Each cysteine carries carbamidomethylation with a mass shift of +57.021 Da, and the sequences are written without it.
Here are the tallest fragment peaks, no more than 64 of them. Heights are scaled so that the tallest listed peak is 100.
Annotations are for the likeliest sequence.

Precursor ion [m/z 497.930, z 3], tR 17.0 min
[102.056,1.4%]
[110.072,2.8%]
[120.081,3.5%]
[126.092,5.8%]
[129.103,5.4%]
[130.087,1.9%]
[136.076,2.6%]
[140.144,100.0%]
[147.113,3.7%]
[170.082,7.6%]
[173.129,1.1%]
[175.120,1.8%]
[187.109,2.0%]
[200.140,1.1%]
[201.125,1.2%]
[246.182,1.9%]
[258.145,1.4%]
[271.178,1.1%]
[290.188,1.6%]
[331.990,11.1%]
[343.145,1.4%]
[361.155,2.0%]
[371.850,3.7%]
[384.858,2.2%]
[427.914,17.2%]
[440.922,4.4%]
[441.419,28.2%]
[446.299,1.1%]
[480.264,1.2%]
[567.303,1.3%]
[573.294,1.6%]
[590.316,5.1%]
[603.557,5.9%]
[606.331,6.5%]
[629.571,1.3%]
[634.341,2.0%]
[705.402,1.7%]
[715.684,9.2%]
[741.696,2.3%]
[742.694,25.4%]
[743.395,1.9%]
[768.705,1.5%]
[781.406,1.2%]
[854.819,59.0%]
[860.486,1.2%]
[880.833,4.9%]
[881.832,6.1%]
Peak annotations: 102.056 -> E immonium, 129.103 -> y1-H2O, 130.087 -> y1-NH3, 147.113 -> y1, 246.182 -> y2, 258.145 -> b2, 446.299 -> y4, 567.303 -> y9^2, 573.294 -> b5, 606.331 -> y5, 705.402 -> y6
Possible peptides:
1. KETVDK[Malonyl]VCSIVK, 85%
2. another sequence or form, 15%
Modified residues: malonylation on K6
Theoretical neutral mass: 1490.7650 Da
Precursor neutral mass: 1490.768 Da
Stretches of unproven order: K1-E2, V4-D5, S9-I10

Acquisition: The biological material was derived from Zea mays. Qualitative survey of lysine malonylation in maize young leaves. Leaf protein pooled from three plants was digested, fractionated and enriched with an anti-malonyllysine antibody, then analysed by LC-MS/MS to map malonylation sites; there is no comparison between conditions. Recorded for this sample: strain: Qingnong-11; material: young leaves; time: four-leaf stage; setting: greenhouse, 25 °C; extract: anti-malonyllysine antibody enrichment of tryptic peptides. The protein sample was treated with trypsin for digestion. Precursors were fragmented using HCD; instrument: Q Exactive Plus.